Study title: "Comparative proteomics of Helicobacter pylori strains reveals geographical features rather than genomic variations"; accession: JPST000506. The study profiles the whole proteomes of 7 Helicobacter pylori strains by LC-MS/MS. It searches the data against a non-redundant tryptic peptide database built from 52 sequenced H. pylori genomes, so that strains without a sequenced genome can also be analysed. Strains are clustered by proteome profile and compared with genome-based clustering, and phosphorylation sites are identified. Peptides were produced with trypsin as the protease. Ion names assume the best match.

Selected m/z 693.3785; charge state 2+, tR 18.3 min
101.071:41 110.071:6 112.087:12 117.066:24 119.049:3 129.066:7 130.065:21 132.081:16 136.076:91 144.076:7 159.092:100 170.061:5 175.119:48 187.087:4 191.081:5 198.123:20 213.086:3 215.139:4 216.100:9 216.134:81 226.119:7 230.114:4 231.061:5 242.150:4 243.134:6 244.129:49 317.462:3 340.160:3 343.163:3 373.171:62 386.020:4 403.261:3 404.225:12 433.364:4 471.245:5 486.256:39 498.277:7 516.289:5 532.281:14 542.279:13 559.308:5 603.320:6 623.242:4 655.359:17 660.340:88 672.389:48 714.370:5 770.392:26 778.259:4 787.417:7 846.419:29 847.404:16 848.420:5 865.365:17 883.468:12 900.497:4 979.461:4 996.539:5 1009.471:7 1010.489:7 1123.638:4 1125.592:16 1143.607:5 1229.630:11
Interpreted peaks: 216.134 (a2), 373.171 (b3), 244.129 (b2), 175.119 (y1), 672.389 (y6), 486.256 (b4), 770.392 (y7-NH3), 117.066 (a1), 655.359 (y6-NH3), 1125.592 (y10-NH3), 542.279 (y5-NH3), 112.087 (immonium R-NH3), 883.468 (y8-NH3), 226.119 (b2-H2O), 787.417 (y7), 243.134 (int EL), 471.245 (int ELID), 559.308 (y5), 714.370 (b6), 215.139 (int EL-CO), 900.497 (y8), 343.163 (int DIGG)
Sequences that fit:
  (cam)-SVELIDIGGNRR (prob. 75%)
Measured neutral mass: 1384.742 Da